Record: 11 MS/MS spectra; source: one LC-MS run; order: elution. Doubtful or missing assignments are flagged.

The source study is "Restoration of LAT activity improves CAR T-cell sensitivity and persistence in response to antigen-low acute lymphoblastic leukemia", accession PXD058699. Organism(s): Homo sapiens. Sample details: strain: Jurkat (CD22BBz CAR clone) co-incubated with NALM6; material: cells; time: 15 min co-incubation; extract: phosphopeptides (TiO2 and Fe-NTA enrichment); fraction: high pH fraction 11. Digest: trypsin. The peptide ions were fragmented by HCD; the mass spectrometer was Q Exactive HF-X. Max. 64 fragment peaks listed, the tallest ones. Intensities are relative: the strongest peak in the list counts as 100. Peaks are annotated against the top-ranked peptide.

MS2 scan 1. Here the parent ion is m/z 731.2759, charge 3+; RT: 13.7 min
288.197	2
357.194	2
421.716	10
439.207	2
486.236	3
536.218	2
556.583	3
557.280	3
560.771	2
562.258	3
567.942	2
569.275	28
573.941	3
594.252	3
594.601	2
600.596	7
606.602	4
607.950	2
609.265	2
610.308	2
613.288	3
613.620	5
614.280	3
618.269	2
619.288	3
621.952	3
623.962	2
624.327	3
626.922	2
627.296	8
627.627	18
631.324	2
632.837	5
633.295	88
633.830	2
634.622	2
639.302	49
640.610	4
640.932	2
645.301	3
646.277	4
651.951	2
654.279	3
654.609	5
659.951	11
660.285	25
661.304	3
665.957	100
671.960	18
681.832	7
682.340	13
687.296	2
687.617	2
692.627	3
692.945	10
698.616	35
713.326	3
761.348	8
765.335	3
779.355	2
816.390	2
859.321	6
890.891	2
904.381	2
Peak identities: y5 (557.280), y6^2 (357.194), y7^2 (421.716), y8^2 (486.236), y10^2 (618.269), y10-H3PO4^2 (569.275), y10-H2O^2 (609.265), b5-H3PO4 (536.218), b7-H3PO4 (859.321), precursor-H3PO4^3 (698.616)
Peptide: S(+79.97)QNHSRS(+79.97)PS(+79.97)EERGHSTR
Confidence: 50%
Competing matches: SQNHS(+79.97)RS(+79.97)PS(+79.97)EERGHSTR [35%]

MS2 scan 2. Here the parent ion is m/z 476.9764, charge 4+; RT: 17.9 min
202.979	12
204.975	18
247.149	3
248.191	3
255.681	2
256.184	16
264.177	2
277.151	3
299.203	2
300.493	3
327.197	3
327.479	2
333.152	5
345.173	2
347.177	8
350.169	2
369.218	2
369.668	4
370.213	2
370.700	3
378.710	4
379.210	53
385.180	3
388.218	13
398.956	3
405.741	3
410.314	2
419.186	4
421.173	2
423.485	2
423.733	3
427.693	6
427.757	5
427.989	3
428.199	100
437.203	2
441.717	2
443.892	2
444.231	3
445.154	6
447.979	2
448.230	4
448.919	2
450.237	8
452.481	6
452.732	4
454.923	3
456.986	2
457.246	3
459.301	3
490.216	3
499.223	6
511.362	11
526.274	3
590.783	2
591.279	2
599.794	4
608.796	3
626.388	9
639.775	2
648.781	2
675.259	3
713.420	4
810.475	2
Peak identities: y2 (248.191), y3 (410.314), y4 (511.362), y4^2 (256.184), y5 (626.388), y6 (713.420), y7 (810.475), y7^2 (405.741), b3 (445.154), b3-H3PO4 (347.177), b4-H3PO4 (444.231), b8-H3PO4^2 (499.223), b11-H3PO4^2 (648.781), precursor-H3PO4^4 (452.481), precursor-H3PO4^4 M+1 (452.732)
Peptide: DR(+6.02)S(+79.97)PHR(+6.02)SS(+79.97)PSDTR(+6.02)PK(+4.03)
Confidence: 75%
Competing matches: DR(+6.02)S(+79.97)PHR(+6.02)S(+79.97)SPSDTR(+6.02)PK(+4.03) [25%]

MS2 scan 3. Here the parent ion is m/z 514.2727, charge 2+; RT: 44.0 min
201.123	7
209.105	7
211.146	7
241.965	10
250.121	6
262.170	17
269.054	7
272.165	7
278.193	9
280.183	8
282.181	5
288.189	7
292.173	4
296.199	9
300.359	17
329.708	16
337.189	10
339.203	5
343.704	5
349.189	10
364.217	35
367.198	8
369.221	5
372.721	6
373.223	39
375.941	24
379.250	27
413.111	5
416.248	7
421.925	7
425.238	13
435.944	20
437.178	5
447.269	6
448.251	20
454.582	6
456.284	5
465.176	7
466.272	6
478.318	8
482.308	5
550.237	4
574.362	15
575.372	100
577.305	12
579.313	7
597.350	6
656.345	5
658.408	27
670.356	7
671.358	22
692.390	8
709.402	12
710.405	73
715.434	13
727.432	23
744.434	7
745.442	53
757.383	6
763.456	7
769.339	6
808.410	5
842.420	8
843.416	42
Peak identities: y2 (280.183), y3 (379.250), y4 (478.318), y5 (575.372), y5^2 (288.189), y7 (843.416), b3 (272.165), b5 (550.237), y2-H2O (262.170), y6-H3PO4 (658.408), y6-H3PO4^2 (329.708), y7-H3PO4 (745.442), y7-H3PO4^2 (373.223), internal PVV (296.199), internal PVVE (425.238), internal ST(+79.97)PV (465.176)
Peptide: ALST(+79.97)PVVEK(+4.03)
Confidence: 98%
Modifications: phosphorylation on T4 and a SILAC label on K9; Order not fixed by the main ion series: A1-L2, E8-K9

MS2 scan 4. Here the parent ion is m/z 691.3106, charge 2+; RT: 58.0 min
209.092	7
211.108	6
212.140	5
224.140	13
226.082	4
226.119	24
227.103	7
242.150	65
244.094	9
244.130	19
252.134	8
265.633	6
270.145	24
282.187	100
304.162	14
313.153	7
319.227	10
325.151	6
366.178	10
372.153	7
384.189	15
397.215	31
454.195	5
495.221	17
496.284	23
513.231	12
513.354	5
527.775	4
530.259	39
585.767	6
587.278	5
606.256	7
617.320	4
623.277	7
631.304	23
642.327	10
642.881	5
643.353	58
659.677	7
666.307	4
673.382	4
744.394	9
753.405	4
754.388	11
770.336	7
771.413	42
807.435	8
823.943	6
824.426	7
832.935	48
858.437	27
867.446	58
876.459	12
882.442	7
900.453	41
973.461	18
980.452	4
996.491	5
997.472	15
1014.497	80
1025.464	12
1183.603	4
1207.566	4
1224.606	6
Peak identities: y2 (282.187), y3 (397.215), y4 (496.284), y5 (643.353), y6 (771.413), y7 (900.453), y8 (1014.497), y6-H2O (753.405), y6-NH3 (754.388), y7-H2O (882.442), y8-H2O (996.491), y8-NH3 (997.472), b3-H3PO4 (270.145), b4-H3PO4 (384.189), b5-H3PO4 (513.231), precursor-H3PO4^2 (642.327), internal NE-H2O (226.082), internal NE (244.094), internal NEQ (372.153)
Peptide: SS(+79.97)INEQFVDTR(+6.02)
Confidence: 65%
Competing matches: S(+79.97)SINEQFVDTR(+6.02) [30%]

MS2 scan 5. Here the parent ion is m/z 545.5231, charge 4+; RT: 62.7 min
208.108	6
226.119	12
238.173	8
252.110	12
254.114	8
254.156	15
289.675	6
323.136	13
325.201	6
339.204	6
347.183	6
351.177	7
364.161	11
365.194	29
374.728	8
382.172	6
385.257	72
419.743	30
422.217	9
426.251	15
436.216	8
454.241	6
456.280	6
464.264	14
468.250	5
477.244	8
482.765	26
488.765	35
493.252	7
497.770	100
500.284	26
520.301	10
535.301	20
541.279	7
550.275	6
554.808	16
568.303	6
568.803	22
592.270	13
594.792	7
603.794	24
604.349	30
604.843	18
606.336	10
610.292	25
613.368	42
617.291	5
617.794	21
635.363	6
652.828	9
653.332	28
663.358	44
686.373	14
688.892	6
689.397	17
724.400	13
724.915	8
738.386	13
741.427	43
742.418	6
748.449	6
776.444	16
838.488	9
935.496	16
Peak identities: y2 (238.173), y3 (325.201), y4 (426.251), y5 (541.279), y8^2 (477.244), b3 (365.194), b4 (464.264), b5 (535.301), b6 (606.336), b7 (663.358), b8 (776.444), y7-H3PO4 (742.418), y10-H3PO4^2 (520.301), y11-H3PO4^2 (603.794), y12-H3PO4^2 (653.332), y14-H3PO4^2 (738.386), b3-H2O (347.183), a7 (635.363), a8 (748.449), internal NHV (351.177), internal NHVA (422.217)
Peptide: LNHVAAGLVS(+79.97)PSLK(+4.03)S(+79.97)DTSSK(+4.03)
Confidence: 95%
Modifications: phosphorylation on S10, a SILAC label on K14, phosphorylation on S15 and a SILAC label on K20; Order not fixed by the main ion series: L1-H3, V9-S12, L13-S15, S19-K20

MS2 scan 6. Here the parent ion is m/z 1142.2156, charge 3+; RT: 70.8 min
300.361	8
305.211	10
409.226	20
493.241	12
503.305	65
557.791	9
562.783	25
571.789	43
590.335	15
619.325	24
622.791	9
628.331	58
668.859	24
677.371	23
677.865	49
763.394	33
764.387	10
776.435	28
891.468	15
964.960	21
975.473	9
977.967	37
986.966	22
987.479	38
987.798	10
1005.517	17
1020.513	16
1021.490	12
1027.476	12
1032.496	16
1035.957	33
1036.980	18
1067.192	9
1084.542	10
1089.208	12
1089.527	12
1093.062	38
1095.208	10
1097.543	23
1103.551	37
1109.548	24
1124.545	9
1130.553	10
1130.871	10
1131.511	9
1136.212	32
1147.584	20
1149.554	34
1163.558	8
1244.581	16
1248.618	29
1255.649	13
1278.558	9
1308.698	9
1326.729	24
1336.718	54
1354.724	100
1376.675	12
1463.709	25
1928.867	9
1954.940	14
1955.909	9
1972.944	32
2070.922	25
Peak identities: y4 (503.305), y5 (590.335), y6 (677.371), y7 (776.435), y8 (891.468), y9 (1020.513), y10 (1149.554), y11 (1248.618), y12 (1376.675), y13 (1463.709), y18 (2070.922), y18^2 (1035.957), b9 (1005.517), b10^2 (571.789), b11 (1255.649), b11^2 (628.331), b12 (1354.724), b12^2 (677.865), y18-H3PO4 (1972.944), y18-H3PO4^2 (986.966), y20-H3PO4^2 (1093.062), b10-H2O (1124.545), b10-H2O^2 (562.783), b11-H2O^2 (619.325), b12-H2O (1336.718), b12-H2O^2 (668.859), a12 (1326.729), precursor-H3PO4^3 (1109.548), precursor-H2O^3 (1136.212)
Peptide: EPGR(+6.02)PTPTYHLVPNTS(+79.97)QSQVEEDVSSPPQR(+6.02)
Confidence: 55%
Competing matches: EPGR(+6.02)PTPTYHLVPNT(+79.97)SQSQVEEDVSSPPQR(+6.02) [30%]

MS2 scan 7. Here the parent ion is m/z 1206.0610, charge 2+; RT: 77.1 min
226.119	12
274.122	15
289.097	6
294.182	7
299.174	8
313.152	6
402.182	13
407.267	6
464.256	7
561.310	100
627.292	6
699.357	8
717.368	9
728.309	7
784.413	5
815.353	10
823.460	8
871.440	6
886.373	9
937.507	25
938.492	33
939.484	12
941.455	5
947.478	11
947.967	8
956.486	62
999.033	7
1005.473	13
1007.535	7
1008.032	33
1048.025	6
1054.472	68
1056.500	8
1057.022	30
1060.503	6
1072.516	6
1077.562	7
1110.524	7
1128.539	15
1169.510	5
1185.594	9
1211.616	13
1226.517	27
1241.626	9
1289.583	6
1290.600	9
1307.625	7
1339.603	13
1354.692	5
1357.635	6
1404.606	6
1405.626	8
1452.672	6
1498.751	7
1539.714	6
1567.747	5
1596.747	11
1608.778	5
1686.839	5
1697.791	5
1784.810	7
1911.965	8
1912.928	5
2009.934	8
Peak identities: y4 (464.256), y5 (561.310), y6 (728.309), y7 (815.353), y8 (886.373), y10 (1054.472), y11 (1169.510), y12 (1226.517), y13 (1339.603), y14 (1452.672), y15 (1539.714), y17 (1697.791), y18 (1784.810), y20 (2009.934), y20^2 (1005.473), b2 (274.122), b3 (402.182), b5 (627.292), b10 (1072.516), b11 (1185.594), b13 (1357.635), b16 (1596.747), y7-H3PO4 (717.368), y10-H3PO4 (956.486), y12-H3PO4 (1128.539), y13-H3PO4 (1241.626), y14-H3PO4 (1354.692), y16-H3PO4 (1498.751), y18-H3PO4 (1686.839), y20-H3PO4 (1911.965), y21-H2O^2 (1060.503), internal QP (226.119), internal C(+57.02)Q (289.097), internal PQS (313.152)
Peptide: LC(+57.02)QPQSTGSLLGDPAASS(+79.97)PPGER(+6.02)
Confidence: 98%
Modifications: carbamidomethylation on C2, phosphorylation on S18 and a heavy SILAC label on R23; Order not fixed by the main ion series: L1-C2, P4-Q5, T7-G8, P14-A15, P20-R23

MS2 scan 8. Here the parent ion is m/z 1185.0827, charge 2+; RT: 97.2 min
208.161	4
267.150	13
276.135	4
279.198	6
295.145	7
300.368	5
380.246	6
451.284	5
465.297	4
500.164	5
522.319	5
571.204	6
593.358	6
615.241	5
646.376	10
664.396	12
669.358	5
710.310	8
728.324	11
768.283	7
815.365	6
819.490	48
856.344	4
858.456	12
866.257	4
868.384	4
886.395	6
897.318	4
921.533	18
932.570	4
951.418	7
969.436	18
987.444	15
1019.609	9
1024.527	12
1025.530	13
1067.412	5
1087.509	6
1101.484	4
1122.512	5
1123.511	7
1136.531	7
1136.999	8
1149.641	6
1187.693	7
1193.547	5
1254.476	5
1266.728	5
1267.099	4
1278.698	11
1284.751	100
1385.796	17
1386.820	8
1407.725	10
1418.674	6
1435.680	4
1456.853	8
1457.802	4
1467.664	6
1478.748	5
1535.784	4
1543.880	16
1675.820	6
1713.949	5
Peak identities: y4 (465.297), y8 (819.490), y9 (932.570), y10 (1019.609), y12 (1187.693), y13 (1284.751), y14 (1385.796), y15 (1456.853), y16 (1543.880), y18 (1713.949), y13-H2O (1266.728), b8-H3PO4 (615.241), b9-H3PO4 (728.324), b10-H3PO4 (815.365), b11-H3PO4 (886.395), b12-H3PO4 (987.444), b12-H2O (1067.412)
Peptide: GDGGS(+79.97)TTGLSATPPASLPGSLTNVK(+4.03)
Confidence: 35%
Competing matches: GDGGST(+79.97)TGLSATPPASLPGSLTNVK(+4.03) [25%]; GDGGSTT(+79.97)GLSATPPASLPGSLTNVK(+4.03) [25%]

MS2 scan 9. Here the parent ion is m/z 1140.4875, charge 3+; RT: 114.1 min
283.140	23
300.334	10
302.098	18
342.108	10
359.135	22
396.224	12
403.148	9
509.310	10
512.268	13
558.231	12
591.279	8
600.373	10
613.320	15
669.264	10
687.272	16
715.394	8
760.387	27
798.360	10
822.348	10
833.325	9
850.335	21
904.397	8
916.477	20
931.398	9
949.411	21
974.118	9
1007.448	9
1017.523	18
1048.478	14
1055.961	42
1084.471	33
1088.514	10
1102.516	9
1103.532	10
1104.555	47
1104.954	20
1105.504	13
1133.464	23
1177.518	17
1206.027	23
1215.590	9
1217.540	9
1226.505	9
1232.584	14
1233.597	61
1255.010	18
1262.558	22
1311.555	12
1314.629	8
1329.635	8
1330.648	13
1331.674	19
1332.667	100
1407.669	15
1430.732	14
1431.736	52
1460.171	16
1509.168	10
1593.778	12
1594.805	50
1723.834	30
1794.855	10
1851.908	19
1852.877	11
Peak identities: y5 (600.373), y6 (715.394), y9 (1088.514), y10 (1217.540), y18^2 (1104.954), y19^2 (1133.464), y20^2 (1226.505), y21^2 (1255.010), y22^2 (1311.555), y26^2 (1509.168), b3 (302.098), b4 (403.148), b8 (798.360), y17-H3PO4^2 (1007.448), y18-H3PO4^2 (1055.961), y19-H3PO4^2 (1084.471), y20-H3PO4^2 (1177.518), y21-H3PO4^2 (1206.027), y22-H3PO4^2 (1262.558), y26-H3PO4^2 (1460.171), internal PGQ (283.140), internal PGQI (396.224), internal PGQIL (509.310)
Peptide: DGETPGQILGWGPPWDS(+79.97)AEEEEEDDASK(+4.03)ER(+6.02)
Confidence: 90%
Modifications: phosphorylation on S17, a SILAC label on K28 and a heavy SILAC label on R30; Order not fixed by the main ion series: D1-E3, P5-I8, P13-E20, E22-D24, A26-R30

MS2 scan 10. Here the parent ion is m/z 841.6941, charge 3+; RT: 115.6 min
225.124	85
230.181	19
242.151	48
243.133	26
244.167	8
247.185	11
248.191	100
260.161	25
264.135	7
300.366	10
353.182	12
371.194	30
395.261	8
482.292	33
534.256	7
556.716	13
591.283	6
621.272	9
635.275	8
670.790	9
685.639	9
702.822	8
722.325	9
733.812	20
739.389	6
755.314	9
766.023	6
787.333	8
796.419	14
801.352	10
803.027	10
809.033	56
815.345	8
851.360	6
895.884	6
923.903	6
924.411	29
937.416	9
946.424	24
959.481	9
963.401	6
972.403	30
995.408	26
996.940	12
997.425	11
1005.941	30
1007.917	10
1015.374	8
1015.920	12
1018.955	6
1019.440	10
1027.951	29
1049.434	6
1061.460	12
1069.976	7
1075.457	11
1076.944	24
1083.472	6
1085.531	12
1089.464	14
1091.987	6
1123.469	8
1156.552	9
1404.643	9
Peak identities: y2 (248.191), y3 (395.261), y4 (482.292), y7 (739.389), y8 (796.419), y9 (959.481), y2-H2O (230.181), y11-H3PO4 (1085.531), y12-H3PO4 (1156.552), y19-NH3^2 (1007.917), precursor-H3PO4^3 (809.033), internal LAG (242.151)
Peptide: SLQYGAEET(+79.97)PLAGS(+79.97)YGAADSFPK(+4.03)
Confidence: 60%
Competing matches: S(+79.97)LQYGAEETPLAGS(+79.97)YGAADSFPK(+4.03) [15%]; SLQY(+79.97)GAEETPLAGS(+79.97)YGAADSFPK(+4.03) [10%]

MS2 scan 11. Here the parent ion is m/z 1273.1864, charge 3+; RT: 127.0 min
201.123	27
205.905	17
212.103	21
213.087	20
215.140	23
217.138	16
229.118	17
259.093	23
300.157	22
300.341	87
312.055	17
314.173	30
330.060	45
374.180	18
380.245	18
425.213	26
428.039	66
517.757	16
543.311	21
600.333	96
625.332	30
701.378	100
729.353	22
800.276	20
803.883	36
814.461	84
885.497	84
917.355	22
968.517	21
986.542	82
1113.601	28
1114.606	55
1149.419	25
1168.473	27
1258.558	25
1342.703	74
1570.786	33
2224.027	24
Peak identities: y3 (380.245), y4 (543.311), y5 (600.333), y6 (701.378), y7 (814.461), y8 (885.497), y9 (986.542), y10 (1114.606), y12 (1342.703), b3 (300.157), b8 (917.355), y9-H2O (968.517), internal EV-CO (201.123), internal LT (215.140), internal EV (229.118), internal EE (259.093)
Peptide: GELMENDQDAMEYS(+79.97)S(+79.97)EEEEVDLQTALTGYQTK(+4.03)
Confidence: 65%
Competing matches: GELMENDQDAMEY(+79.97)S(+79.97)SEEEEVDLQTALTGYQTK(+4.03) [10%]; GELMENDQDAMEY(+79.97)SS(+79.97)EEEEVDLQTALTGYQTK(+4.03) [10%]